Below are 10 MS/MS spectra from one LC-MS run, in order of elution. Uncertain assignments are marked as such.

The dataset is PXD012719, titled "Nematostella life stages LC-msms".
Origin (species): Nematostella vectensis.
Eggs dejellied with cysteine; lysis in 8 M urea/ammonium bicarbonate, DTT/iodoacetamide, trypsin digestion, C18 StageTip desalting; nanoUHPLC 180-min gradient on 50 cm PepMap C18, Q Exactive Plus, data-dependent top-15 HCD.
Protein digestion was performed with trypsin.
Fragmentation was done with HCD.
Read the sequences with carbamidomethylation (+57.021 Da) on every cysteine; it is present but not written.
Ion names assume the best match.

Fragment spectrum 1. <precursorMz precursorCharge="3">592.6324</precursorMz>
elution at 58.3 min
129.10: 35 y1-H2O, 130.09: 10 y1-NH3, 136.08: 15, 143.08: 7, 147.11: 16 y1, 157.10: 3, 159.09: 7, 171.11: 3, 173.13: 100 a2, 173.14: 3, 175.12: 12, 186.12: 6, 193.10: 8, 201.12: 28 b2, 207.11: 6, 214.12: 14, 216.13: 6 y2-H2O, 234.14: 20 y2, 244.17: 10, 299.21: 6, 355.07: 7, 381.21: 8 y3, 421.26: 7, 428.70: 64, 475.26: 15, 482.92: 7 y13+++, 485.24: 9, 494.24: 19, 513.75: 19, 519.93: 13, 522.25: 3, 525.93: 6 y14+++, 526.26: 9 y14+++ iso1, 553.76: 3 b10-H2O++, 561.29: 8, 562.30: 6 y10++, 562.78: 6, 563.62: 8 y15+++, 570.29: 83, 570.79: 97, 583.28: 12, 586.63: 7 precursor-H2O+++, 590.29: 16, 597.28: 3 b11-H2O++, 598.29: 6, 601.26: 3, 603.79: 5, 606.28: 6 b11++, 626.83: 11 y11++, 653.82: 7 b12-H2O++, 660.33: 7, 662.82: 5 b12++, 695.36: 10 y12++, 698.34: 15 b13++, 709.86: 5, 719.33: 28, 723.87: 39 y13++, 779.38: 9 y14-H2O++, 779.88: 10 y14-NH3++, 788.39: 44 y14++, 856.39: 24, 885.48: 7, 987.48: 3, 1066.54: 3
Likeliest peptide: SLEGHEDRVTSLAFSK (prob. 0.90)
PTMs: none
Protein's organism: Nematostella vectensis

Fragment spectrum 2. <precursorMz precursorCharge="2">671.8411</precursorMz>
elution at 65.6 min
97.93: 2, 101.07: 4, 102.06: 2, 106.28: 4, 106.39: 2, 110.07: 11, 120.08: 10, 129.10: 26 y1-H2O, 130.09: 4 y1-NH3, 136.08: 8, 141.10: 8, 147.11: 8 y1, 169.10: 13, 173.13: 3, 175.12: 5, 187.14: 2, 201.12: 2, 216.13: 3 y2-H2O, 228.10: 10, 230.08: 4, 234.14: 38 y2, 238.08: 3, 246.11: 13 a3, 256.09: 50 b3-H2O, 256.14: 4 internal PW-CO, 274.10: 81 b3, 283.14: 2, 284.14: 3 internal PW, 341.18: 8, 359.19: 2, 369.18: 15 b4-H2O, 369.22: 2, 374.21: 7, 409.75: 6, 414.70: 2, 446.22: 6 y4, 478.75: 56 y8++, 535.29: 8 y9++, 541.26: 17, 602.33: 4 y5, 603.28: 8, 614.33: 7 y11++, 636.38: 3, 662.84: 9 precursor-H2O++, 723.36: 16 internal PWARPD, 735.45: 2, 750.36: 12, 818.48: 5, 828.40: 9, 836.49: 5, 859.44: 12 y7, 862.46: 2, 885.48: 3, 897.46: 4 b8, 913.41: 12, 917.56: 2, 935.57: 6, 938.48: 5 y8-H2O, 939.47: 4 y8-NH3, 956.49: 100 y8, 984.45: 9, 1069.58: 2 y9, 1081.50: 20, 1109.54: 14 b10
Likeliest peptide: DGTLPWARPDSK (prob. 0.99)
PTMs: none
Protein's organism: Nematostella vectensis

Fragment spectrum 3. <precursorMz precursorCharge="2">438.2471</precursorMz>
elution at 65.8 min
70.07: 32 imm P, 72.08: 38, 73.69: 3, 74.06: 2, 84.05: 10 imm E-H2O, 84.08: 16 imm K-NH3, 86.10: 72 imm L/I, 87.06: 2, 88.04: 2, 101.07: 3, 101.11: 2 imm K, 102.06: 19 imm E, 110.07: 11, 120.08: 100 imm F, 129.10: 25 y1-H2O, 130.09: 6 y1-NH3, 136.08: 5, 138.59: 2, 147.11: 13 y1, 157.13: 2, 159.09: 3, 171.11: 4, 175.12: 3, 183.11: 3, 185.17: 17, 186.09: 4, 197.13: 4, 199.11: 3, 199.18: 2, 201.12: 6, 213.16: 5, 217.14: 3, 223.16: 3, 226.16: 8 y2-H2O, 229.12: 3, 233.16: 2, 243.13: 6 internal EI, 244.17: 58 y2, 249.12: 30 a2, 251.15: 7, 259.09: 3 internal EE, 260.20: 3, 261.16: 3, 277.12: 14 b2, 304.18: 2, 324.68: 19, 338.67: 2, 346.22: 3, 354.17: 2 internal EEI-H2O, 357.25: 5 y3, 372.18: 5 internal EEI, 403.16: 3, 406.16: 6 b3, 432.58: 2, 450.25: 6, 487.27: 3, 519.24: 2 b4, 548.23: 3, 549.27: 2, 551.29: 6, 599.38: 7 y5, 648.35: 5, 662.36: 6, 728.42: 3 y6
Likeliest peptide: FEEIIPK (prob. 0.75); else FEEILPK (prob. 0.20)

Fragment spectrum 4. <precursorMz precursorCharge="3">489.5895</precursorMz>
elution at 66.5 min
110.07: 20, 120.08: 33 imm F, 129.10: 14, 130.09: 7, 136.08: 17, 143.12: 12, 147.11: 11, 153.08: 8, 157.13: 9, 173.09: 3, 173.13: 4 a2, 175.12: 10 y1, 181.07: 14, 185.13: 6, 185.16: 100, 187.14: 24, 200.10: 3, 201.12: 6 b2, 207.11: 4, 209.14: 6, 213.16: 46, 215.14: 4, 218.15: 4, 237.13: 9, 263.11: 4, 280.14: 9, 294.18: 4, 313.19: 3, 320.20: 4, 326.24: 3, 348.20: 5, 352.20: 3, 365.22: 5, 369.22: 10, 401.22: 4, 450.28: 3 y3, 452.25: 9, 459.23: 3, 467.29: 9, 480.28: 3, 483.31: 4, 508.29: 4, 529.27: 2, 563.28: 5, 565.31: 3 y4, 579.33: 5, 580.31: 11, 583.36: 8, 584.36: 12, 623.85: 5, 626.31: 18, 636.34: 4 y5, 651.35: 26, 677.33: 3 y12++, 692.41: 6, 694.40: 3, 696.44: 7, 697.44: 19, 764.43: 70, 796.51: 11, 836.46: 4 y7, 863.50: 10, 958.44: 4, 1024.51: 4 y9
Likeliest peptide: ISNQGMSLADFKR (prob. 0.90)
PTMs: none
Protein's organism: Nematostella vectensis

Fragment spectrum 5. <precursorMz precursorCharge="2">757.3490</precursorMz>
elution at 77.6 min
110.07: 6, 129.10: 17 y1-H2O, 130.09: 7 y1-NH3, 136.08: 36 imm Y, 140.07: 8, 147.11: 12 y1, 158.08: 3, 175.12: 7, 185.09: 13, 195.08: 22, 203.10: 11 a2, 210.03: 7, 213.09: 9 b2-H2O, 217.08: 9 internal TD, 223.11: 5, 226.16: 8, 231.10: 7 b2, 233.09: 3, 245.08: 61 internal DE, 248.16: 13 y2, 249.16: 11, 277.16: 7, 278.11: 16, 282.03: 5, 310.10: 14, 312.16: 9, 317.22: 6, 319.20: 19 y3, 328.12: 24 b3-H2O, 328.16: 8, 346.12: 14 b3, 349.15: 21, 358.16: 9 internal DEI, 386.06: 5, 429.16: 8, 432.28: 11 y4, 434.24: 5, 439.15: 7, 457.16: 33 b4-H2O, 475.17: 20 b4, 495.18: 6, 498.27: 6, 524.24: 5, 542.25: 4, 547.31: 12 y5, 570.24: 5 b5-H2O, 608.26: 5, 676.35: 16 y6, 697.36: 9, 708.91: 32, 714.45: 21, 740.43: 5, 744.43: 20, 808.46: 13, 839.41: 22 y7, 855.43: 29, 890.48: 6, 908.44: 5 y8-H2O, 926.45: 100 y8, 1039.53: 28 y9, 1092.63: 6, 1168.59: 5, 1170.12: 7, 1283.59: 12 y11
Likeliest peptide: ETDEISYEDLATK (prob. 0.99)
PTMs: none
Protein's organism: Nematostella vectensis

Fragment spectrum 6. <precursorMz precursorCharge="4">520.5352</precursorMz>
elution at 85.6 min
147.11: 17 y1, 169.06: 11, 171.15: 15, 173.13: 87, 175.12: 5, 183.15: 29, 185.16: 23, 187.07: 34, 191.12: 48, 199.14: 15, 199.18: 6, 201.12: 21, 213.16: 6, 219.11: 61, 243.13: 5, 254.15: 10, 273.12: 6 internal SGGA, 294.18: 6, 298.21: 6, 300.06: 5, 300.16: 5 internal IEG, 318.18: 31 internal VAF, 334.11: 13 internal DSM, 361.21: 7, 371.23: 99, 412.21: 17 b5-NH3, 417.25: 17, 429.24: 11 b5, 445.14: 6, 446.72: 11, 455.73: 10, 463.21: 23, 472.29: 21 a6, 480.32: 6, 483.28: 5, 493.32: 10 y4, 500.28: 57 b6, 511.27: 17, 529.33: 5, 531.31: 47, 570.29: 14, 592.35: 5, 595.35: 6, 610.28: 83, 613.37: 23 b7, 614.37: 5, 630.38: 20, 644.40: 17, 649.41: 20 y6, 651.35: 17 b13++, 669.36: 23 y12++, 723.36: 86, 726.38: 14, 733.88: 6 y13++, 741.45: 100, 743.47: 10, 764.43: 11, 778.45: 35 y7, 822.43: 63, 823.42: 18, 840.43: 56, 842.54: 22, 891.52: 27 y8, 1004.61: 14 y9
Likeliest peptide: KVSGGALEDSMLIEGVAFKK (prob. 0.99)
PTMs: none
Protein's organism: Nematostella vectensis

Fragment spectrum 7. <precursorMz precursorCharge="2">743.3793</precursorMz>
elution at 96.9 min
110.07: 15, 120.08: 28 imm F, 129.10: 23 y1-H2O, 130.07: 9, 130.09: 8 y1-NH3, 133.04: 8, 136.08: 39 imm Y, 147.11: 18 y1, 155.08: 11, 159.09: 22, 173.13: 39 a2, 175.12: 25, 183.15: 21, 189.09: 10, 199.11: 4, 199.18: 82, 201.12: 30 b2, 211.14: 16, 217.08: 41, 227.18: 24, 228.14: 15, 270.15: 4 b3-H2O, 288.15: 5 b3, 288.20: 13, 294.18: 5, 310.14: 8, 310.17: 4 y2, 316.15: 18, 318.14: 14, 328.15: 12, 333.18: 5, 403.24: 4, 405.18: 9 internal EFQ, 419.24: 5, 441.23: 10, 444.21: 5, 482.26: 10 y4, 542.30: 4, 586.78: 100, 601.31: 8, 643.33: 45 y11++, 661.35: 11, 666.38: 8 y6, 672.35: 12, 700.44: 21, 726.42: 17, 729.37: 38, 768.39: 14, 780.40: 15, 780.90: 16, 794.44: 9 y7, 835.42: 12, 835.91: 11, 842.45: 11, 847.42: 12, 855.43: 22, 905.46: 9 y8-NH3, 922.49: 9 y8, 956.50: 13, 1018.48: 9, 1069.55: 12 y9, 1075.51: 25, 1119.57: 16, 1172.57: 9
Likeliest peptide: SLSEFQQALATYK (prob. 0.99)
PTMs: none
Protein's organism: Nematostella vectensis

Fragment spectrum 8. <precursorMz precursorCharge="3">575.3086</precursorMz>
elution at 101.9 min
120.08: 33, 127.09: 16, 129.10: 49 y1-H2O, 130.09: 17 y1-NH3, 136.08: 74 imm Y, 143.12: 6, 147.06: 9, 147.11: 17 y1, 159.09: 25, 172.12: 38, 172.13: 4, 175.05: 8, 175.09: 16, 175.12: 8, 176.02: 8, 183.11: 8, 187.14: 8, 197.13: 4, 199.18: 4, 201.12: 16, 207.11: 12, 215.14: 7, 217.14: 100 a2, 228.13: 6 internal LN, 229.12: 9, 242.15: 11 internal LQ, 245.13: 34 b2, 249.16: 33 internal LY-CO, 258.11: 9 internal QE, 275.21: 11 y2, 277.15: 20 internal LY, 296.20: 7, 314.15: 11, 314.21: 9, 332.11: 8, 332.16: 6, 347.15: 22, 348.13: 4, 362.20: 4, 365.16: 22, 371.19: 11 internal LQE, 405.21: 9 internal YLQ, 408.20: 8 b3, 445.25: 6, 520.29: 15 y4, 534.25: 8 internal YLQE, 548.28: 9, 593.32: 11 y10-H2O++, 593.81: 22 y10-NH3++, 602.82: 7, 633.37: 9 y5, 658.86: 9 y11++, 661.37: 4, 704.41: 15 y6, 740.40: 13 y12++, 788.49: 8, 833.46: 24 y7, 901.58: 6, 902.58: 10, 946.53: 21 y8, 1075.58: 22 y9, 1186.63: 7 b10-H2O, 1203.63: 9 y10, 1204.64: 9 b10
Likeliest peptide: MLYLQEIEALNMKK (prob. 0.99)
PTMs: none
Protein's organism: Nematostella vectensis

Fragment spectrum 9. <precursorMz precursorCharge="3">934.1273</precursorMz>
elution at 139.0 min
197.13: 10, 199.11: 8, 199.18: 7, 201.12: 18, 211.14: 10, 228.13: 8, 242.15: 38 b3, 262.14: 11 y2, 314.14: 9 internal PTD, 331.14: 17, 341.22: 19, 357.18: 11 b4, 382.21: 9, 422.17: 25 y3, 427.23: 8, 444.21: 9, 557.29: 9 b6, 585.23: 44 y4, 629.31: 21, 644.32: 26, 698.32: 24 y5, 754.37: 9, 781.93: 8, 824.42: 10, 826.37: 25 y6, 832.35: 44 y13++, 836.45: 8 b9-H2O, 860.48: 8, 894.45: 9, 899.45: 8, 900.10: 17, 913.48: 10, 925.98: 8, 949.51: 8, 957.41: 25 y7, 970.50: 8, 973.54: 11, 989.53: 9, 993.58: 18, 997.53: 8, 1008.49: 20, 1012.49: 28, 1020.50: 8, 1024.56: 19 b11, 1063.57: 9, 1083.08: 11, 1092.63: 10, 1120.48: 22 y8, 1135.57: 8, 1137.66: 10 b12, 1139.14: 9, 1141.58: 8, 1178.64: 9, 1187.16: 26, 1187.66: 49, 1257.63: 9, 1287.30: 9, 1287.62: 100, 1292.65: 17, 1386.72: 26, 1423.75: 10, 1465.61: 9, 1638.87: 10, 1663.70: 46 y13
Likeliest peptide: GIADISPLSLGIPTDTEYMQIYCDK (prob. 0.90)
PTMs: only the fixed ones
Protein's organism: Nematostella vectensis

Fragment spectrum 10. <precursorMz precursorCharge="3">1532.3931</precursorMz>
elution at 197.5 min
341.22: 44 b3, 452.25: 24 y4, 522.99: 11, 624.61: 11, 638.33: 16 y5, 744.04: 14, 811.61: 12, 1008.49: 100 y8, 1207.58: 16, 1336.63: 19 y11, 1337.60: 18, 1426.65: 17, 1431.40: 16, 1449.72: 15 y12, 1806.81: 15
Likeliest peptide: QLVPTMCGM(ox)PLNMHLISSMVSDVTMDLQIEAQPSWWSFAK (prob. 0.10); else QLVPTM(ox)CGMPLNMHLISSMVSDVTMDLQIEAQPSWWSFAK (prob. 0.10); else QLVPTMCGMPLNMHLISSMVSDVTM(ox)DLQIEAQPSWWSFAK (prob. 0.10); else QLVPTMCGMPLNMHLISSM(ox)VSDVTMDLQIEAQPSWWSFAK (prob. 0.10)